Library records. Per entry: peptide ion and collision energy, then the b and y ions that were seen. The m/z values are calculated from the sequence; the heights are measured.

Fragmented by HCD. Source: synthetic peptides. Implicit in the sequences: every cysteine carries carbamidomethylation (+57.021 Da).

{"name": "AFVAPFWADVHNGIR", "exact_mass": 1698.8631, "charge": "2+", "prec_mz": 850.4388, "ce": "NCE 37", "mass_to_charge": [1382.6964, 1311.6593, 1214.6066, 1067.5381, 881.4588, 810.4217, 695.3947, 656.3333, 596.3263, 534.2727, 459.2674, 389.2183, 345.2245, 318.1812, 219.1128, 175.1190], "i": [9, 50, 14, 31, 34, 20, 50, 7, 17, 5, 9, 4, 5, 39, 100, 10], "assignment": ["y12", "y11", "y10", "y9", "y8", "y7", "y6", "y11++", "y5", "y9++", "y4", "b4", "y3", "b3", "b2", "y1"]}

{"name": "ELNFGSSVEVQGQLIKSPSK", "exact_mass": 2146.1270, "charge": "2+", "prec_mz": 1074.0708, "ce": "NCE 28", "mass_to_charge": [1499.8428, 1412.8108, 1313.7423, 1184.6997, 1085.6313, 963.4418, 957.5728, 953.0074, 895.9860, 834.3992, 822.4518, 772.4927, 659.4086, 546.3246, 504.2453, 418.2296, 357.1768, 331.1976, 243.1339], "i": [9, 12, 77, 31, 49, 13, 54, 49, 35, 9, 22, 13, 10, 58, 10, 100, 42, 71, 10], "assignment": ["y14", "y13", "y12", "y11", "y10", "b9", "y9", "y18++", "y17++", "b8", "y16++", "y7", "y6", "y5", "b4", "y4", "b3", "y3", "b2"]}

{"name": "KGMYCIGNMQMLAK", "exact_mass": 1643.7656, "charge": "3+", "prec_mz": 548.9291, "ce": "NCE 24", "mass_to_charge": [924.4066, 892.4379, 835.4164, 810.3637, 753.3422, 721.3735, 640.2582, 592.2565, 590.3331, 528.2272, 480.2275, 462.2745, 320.6327, 218.1499, 147.1128], "i": [25, 59, 45, 11, 28, 27, 100, 7, 38, 13, 20, 29, 21, 17, 18], "assignment": ["b8", "y8", "y7", "b7", "b6", "y6", "b5", "b10++", "y5", "b9++", "b4", "y4", "b5++", "y2", "y1"]}

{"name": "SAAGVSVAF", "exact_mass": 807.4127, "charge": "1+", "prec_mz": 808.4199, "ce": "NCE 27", "mass_to_charge": [650.3508, 643.3409, 572.3038, 473.2354, 423.2238, 386.2034, 287.1350, 237.1234, 230.1135], "i": [14, 29, 41, 57, 14, 100, 81, 38, 9], "assignment": ["y7", "b8", "b7", "b6", "y4", "b5", "b4", "y2", "b3"]}

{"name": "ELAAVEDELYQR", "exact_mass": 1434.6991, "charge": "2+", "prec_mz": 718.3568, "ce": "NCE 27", "mass_to_charge": [1306.6637, 1261.5947, 1193.5797, 1133.5361, 1122.5426, 1051.5055, 970.4728, 952.4371, 857.3887, 823.3945, 728.3461, 708.3675, 653.8355, 613.3192, 597.2935, 579.3250, 561.7749, 526.2563, 484.2766, 476.7222, 466.2408, 385.2082, 314.1711, 303.1775, 243.1339, 175.1190], "i": [1, 1, 31, 1, 34, 55, 1, 100, 2, 36, 2, 17, 1, 2, 3, 14, 2, 6, 10, 1, 26, 30, 36, 12, 38, 9], "assignment": ["y11", "b11", "y10", "b10", "y9", "y8", "b9", "y7", "b8", "y6", "b7", "y5", "y11++", "b6", "y10++", "y4", "y9++", "y8++", "b5", "y7++", "y3", "b4", "b3", "y2", "b2", "y1"]}

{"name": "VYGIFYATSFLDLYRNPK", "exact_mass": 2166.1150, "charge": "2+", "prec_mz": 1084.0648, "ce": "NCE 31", "mass_to_charge": [1923.9640, 1734.8850, 1587.8165, 1424.7533, 1353.7162, 1252.6685, 1165.6365, 1034.5305, 1018.5680, 952.9989, 924.4882, 915.4611, 905.4839, 867.9461, 814.4134, 794.4119, 790.4570, 743.3763, 712.8802, 677.3729, 677.3617, 580.3130, 514.3096, 433.2445, 358.2085, 320.1605, 263.1390, 244.1656, 147.1128], "i": [3, 18, 25, 41, 46, 32, 17, 10, 20, 25, 6, 3, 22, 29, 5, 14, 41, 7, 6, 20, 20, 15, 16, 24, 13, 100, 31, 30, 3], "assignment": ["b16", "y14", "y13", "y12", "y11", "y10", "y9", "y17++", "y8", "y16++", "y15++", "b8", "y7", "y14++", "b7", "y13++", "y6", "b6", "y12++", "y5", "y11++", "b5", "y4", "b4", "y3", "b3", "b2", "y2", "y1"]}

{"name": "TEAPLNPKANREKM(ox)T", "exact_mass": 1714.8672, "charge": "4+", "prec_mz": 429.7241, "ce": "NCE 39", "mass_to_charge": [1204.6102, 1090.5674, 993.5146, 922.4993, 865.4196, 794.3825, 707.8772, 680.3396, 659.3508, 602.8088, 545.7873, 512.2715, 497.2609, 472.2539, 461.7533, 433.2134, 399.1874, 395.1959, 302.1347, 267.1009, 231.0975, 120.0655], "i": [1, 21, 10, 3, 40, 11, 7, 3, 12, 25, 91, 5, 26, 19, 5, 5, 3, 6, 10, 18, 100, 18], "assignment": ["y10", "y9", "y8", "b9", "y7", "y6", "y12++", "y5", "y11++", "y10++", "y9++", "b5", "y8++", "y12+++", "b9++", "y7++", "b4", "y3", "b3", "y2", "b2", "y1"]}

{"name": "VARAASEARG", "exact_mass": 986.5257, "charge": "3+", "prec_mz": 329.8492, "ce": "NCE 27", "mass_to_charge": [661.3264, 556.3202, 519.2521, 469.2881, 444.7359, 432.2201, 409.2174, 303.1775, 232.1404], "i": [5, 3, 8, 5, 100, 6, 11, 19, 2], "assignment": ["y7", "b6", "y5", "b5", "y9++", "y4", "y8++", "y3", "y2"]}

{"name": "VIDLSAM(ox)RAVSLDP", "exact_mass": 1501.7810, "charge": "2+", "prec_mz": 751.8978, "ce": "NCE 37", "mass_to_charge": [1387.7250, 1290.6359, 1272.6980, 1159.6140, 1072.5819, 1062.5248, 975.4928, 973.5135, 904.4557, 902.4764, 757.4203, 451.7419, 328.1867, 231.0975, 213.1598, 116.0706], "i": [5, 6, 4, 7, 11, 6, 6, 9, 2, 6, 4, 6, 69, 65, 38, 100], "assignment": ["b13", "y12", "b12", "b11", "b10", "y10", "y9", "b9", "y8", "b8", "y7", "b8++", "b3", "y2", "b2", "y1"]}

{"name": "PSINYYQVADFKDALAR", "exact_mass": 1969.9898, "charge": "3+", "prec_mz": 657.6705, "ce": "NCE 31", "mass_to_charge": [1396.7219, 1233.6586, 1151.5367, 1105.6000, 1006.5316, 965.4727, 937.4758, 935.4945, 898.9464, 893.9598, 866.4043, 837.4177, 820.4676, 780.3963, 771.3672, 738.3457, 698.8646, 673.3992, 617.3329, 575.2824, 553.3036, 545.3042, 503.7694, 468.2509, 430.2773, 412.2191, 410.7374, 359.2401, 337.2032, 298.1761, 246.1561, 185.0921, 175.1190], "i": [13, 22, 12, 49, 94, 9, 80, 54, 2, 61, 22, 100, 38, 63, 2, 13, 82, 33, 23, 30, 16, 70, 22, 14, 40, 25, 47, 7, 11, 14, 9, 88, 16], "assignment": ["y12", "y11", "b10", "y10", "y9", "b8", "y16++", "y8", "b16++", "y15++", "b7", "y14++", "y7", "y13++", "b13++", "b6", "y12++", "y6", "y11++", "b5", "y10++", "y5", "y9++", "y8++", "y4", "b4", "y7++", "y3", "y6++", "b3", "y2", "b2", "y1"]}

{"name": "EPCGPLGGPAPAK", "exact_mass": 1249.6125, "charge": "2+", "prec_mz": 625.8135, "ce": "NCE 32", "mass_to_charge": [1024.5244, 936.4244, 864.4938, 807.4723, 768.3345, 710.4196, 597.3355, 561.2922, 540.3140, 512.7659, 483.2926, 444.1548, 432.7505, 404.2398, 387.1333, 386.2398, 315.2027, 227.1026, 218.1499, 147.1128], "i": [23, 2, 55, 54, 3, 16, 100, 14, 25, 10, 16, 1, 3, 25, 3, 3, 80, 1, 9, 15], "assignment": ["y11", "b10", "y10", "y9", "b8", "y8", "y7", "y12++", "y6", "y11++", "y5", "b4", "y10++", "y9++", "b3", "y4", "y3", "b2", "y2", "y1"]}

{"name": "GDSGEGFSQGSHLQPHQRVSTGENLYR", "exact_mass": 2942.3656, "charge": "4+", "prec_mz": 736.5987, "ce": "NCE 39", "mass_to_charge": [1147.5729, 1104.0569, 1040.0276, 1038.5215, 1011.5168, 968.0008, 939.4531, 899.4714, 895.4357, 852.4210, 842.9293, 833.4143, 814.4072, 778.9000, 765.3843, 751.3734, 730.3737, 694.3519, 693.6875, 674.6803, 661.8442, 645.6696, 597.8149, 565.3093, 451.2664, 446.1518, 338.1823, 317.1092, 260.0877, 175.1190, 173.0557], "i": [13, 8, 34, 8, 13, 18, 11, 43, 3, 6, 36, 8, 7, 100, 12, 6, 13, 6, 7, 3, 8, 9, 6, 14, 4, 4, 9, 3, 9, 33, 24], "assignment": ["y20++", "y19++", "y18++", "y9", "y17++", "y16++", "y8", "y15++", "y24+++", "y7", "y14++", "y22+++", "y21+++", "y13++", "y20+++", "y6", "y12++", "y5", "y18+++", "y17+++", "y11++", "y16+++", "y10++", "y4", "y3", "b5", "y2", "b4", "b3", "y1", "b2"]}